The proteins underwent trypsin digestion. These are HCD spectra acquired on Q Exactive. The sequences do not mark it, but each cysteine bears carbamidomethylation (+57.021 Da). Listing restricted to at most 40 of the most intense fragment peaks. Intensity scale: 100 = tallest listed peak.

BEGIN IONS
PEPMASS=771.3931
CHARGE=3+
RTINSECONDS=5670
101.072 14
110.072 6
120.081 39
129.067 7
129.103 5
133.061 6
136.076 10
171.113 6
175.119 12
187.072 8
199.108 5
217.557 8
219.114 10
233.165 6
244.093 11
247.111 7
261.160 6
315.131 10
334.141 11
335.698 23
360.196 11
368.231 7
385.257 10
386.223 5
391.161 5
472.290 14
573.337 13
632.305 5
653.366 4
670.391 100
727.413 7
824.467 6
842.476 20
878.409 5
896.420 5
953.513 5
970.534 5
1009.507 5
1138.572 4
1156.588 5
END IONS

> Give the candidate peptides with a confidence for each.
GAGSYTIM(+15.99)VLFADQATPTSPIR
Probability: 99%

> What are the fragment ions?
m/z 101.072: a2
m/z 120.081: imm. F
m/z 129.067: b2
m/z 136.076: imm. Y
m/z 171.113: internal-TP-CO
m/z 175.119: y1
m/z 187.072: internal-AD
m/z 199.108: internal-TP
m/z 219.114: internal-FA
m/z 233.165: internal-LF-CO
m/z 244.093: internal-DQ
m/z 247.111: internal-M(+15.99)V
m/z 261.160: internal-LF
m/z 315.131: internal-ADQ
m/z 334.141: internal-FAD
m/z 335.698: y6++
m/z 360.196: internal-IM(+15.99)V
m/z 368.231: y3-NH3
m/z 385.257: y3
m/z 386.223: y7++
m/z 472.290: y4
m/z 573.337: y5
m/z 632.305: b7-H2O
m/z 653.366: y6-NH3
m/z 670.391: y6
m/z 824.467: y8-H2O
m/z 842.476: y8
m/z 878.409: b9-H2O
m/z 896.420: b9
m/z 953.513: y9-NH3
m/z 970.534: y9
m/z 1009.507: b10
m/z 1138.572: b11-H2O
m/z 1156.588: prec++

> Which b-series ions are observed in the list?
b2, b9 and b10.

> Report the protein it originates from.
Filamin-A (FLNA, P21333), residues 842 to 863.

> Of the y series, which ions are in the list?
y1, y3, y4, y5, y6, y7, y8 and y9.

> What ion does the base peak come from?
m/z 670.391 represents y6, namely the last 6 residues (PTSPIR), charge 1+.